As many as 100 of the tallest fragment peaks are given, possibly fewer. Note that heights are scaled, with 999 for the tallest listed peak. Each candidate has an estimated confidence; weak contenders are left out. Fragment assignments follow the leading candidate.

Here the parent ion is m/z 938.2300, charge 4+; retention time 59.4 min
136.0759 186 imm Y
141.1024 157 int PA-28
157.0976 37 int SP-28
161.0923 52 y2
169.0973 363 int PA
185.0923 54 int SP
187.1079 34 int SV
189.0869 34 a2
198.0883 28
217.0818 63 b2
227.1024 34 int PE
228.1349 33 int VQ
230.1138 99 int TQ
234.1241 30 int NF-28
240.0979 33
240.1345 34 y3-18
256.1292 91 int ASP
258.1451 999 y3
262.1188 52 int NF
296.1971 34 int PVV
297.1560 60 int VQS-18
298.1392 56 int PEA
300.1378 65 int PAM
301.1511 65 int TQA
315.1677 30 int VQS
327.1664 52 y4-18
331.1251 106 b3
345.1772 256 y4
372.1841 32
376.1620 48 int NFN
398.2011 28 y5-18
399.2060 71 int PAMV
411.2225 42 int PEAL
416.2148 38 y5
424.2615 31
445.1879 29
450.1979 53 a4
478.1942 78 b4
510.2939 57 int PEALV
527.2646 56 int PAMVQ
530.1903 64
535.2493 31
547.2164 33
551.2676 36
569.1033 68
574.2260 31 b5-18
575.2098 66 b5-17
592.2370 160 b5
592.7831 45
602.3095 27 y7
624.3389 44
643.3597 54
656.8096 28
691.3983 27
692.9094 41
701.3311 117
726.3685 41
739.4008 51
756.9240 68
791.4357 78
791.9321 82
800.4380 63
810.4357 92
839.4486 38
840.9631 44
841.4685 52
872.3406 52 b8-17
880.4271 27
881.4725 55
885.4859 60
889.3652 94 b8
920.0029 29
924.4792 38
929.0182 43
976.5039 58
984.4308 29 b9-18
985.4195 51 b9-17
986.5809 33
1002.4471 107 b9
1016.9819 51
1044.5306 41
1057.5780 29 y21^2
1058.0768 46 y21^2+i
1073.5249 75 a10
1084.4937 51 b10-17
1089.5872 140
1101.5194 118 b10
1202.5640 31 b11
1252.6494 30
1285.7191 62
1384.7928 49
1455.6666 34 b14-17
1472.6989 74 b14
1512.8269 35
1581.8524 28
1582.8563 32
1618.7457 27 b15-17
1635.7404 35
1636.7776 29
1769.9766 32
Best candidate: SENFNPEALVTQAAYPAMVQAQIHLPVVQSVASPAA picked at isotope +1, 0.75; else other, 0.25
Neutral mass: 3748.891 Da (M+1 peak)

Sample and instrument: The biological material was derived from Homo sapiens. Precursor fragmentation: HCD.